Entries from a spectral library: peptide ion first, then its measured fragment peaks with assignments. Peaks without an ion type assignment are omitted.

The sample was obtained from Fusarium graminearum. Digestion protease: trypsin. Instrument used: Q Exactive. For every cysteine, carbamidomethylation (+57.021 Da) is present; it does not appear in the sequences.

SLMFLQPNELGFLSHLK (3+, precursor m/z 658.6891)
147.113 5 y1
173.129 100 a2
201.124 41 b2
212.105 10 internal PN
233.165 16 internal FL-CO
242.150 13 internal LQ
244.095 5 internal NE
251.122 20 internal MF-CO
261.160 9 internal FL
279.117 32 internal MF
323.135 7 internal PNE-H2O
332.165 9 b3
341.146 13 internal PNE
392.202 15 internal LMF
397.259 11 y3
479.234 8 b4
484.287 14 y4
597.374 12 y5
627.848 22 y11++
682.870 20 y12-H2O++
683.368 21 y12-NH3++
744.445 10 y6
801.465 36 y7
914.547 18 y8
931.484 14 b8
1043.577 12 y9
1254.684 73 y11
1365.710 8 y12-NH3
Certainty: 99%

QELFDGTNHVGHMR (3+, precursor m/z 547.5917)
120.081 48 imm F
158.093 5 y1-NH3
175.119 28 y1
230.114 12 a2
240.098 18 b2-H2O
241.082 10 b2-NH3
258.109 10 b2
306.160 11 y2
353.184 9 b3-H2O
354.165 6 b3-NH3
368.688 18 y6++
410.180 5 internal GTNH
425.711 7 y7++
443.222 10 y3
476.232 6 y8++
483.217 5 y4-NH3
495.738 7 y9-H2O++
500.241 100 y4
504.746 39 y9++
512.729 8 b9-H2O++
541.590 10 precursor-H2O+++
553.256 8 y10-H2O++
553.747 13 y10-NH3++
562.259 36 y10++
599.310 60 y5
615.279 15 b5-H2O
626.787 6 y11-H2O++
627.277 8 y11-NH3++
635.793 30 y11++
692.337 11 y12++
736.371 25 y6
850.410 12 y7
887.389 17 b8-H2O
1008.476 9 y9
1123.507 9 y10
Certainty: 99%

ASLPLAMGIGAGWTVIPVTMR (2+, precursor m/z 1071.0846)
175.119 8 y1
183.149 17 internal LP-CO
211.144 20 internal LP
254.152 8 b3-H2O
280.165 5 internal SLP-H2O
282.181 36 internal PLA
298.176 7 internal SLP
369.211 10 b4
407.210 12 y3
413.222 10 internal PLAM
464.291 24 b5-H2O
535.326 9 b6-H2O
583.327 8 internal PLAMGI
603.330 100 y5
716.410 18 y6
741.409 7 b8
836.474 8 b9-H2O
916.531 23 y8
1102.619 13 y9
1159.633 53 y10
1230.672 18 y11
1287.690 99 y12
1400.771 20 y13
1457.803 75 y14
1588.831 36 y15
1659.896 25 y16
Certainty: 99%

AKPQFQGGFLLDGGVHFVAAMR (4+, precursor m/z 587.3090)
175.120 26 y1
183.113 8 b2-NH3
200.140 18 b2
201.123 12 internal LD-CO
226.119 32 internal PQ
229.119 6 internal LD
230.077 15 internal DGG
276.136 8 internal QF
285.134 9 internal HF
306.159 7 y2
318.180 7 internal GFL
329.147 7 internal DGGV
373.190 20 internal PQF
377.196 8 y3
416.219 70 y7++
448.236 32 y4
501.248 13 internal PQFQ
522.775 58 y10++
547.305 49 y5
580.289 80 y11++
615.287 8 internal PQFQGG
636.831 67 y12++
693.372 15 y13++
693.878 16 y13++ isotope
694.373 100 y6
797.398 7 b8-NH3
814.422 16 b8
831.432 70 y7
930.502 8 y8
944.464 7 b9-NH3
961.490 30 b9
987.533 6 y9
1044.553 22 y10
1074.574 12 b10
1159.565 16 y11
1160.567 20 y11 isotope
1272.657 11 y12
Certainty: 99%

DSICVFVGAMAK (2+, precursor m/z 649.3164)
104.054 8 imm M
120.081 22 imm F
129.103 23 y1-H2O
130.087 9 y1-NH3
133.043 42 imm C(cam)
147.113 22 y1
175.072 21 a2
185.057 9 b2-H2O
200.139 5 y2-H2O
201.124 7 y2-NH3
203.067 28 b2
218.150 28 y2
219.150 6 internal VF-CO
228.135 6 internal VGA
232.112 39 internal CV-CO
247.145 5 internal VF
260.107 38 internal CV
274.123 20 internal IC
298.140 50 b3-H2O
304.165 8 internal FVG
316.150 13 b3
331.145 9 internal GAMA
349.191 30 y3
373.190 6 internal ICV
375.204 12 internal FVGA
407.176 22 internal CVF
420.228 13 y4
476.183 9 b4
477.250 75 y5
506.245 14 internal CVFV
576.320 40 y6
723.388 100 y7
822.456 63 y8
965.464 5 y9-NH3
982.489 85 y9
Certainty: 99%

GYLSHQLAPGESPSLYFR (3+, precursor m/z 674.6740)
155.082 21 internal PG
157.098 6 internal SP-CO
175.119 12 y1
185.093 9 internal SP
193.098 14 a2
221.093 5 b2
225.100 6 internal SH
266.126 7 internal HQ
274.104 6 internal GES
280.165 3 internal PSL-H2O
284.125 24 internal PGE
298.177 3 internal PSL
305.160 4 y2-NH3
322.187 10 y2
371.157 20 internal PGES
391.714 23 y6++
435.728 4 b8++
466.242 10 internal LSHQ
468.224 4 y3-NH3
485.253 18 y3
530.275 5 a5
540.258 4 b5-H2O
558.269 7 b5
567.786 5 y10-H2O++
568.285 6 b11-H2O++
576.789 22 y10++
598.338 16 y4
685.369 41 y5
686.330 27 b6
764.406 5 y6-H2O
771.417 7 a7
781.403 4 b7-H2O
782.421 100 y6
799.411 26 b7
842.456 9 a8
852.437 10 b8-H2O
869.454 49 y7
870.452 79 b8
980.488 4 y8-H2O
998.499 15 y8
1024.531 3 b10
1037.507 7 y9-H2O
1055.519 39 y9
1134.566 7 y10-H2O
1152.573 42 y10
1153.574 42 b11
Certainty: 99%